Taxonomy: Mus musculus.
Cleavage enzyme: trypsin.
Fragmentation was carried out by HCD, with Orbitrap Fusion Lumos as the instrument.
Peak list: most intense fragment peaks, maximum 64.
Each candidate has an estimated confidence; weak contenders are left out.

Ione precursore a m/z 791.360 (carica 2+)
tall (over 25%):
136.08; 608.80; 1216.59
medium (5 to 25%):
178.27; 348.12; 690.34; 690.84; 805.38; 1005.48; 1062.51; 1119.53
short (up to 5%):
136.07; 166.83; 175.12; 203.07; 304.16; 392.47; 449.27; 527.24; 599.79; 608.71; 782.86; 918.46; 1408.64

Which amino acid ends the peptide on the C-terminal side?
Arginine, written R.

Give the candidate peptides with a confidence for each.
#1 DSYPGGSIDSGNKER	0.99

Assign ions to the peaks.
136.08: imm(Y)
175.12: y_1
203.07: b_2
304.16: y_2
348.12: b_3-H2O
527.24: PGGSID internal
599.79: y_12-H2O(2+)
608.80: y_12(2+)
690.34: y_6
805.38: y_7
918.46: y_8
1005.48: y_9
1062.51: y_10
1119.53: y_11
1216.59: y_12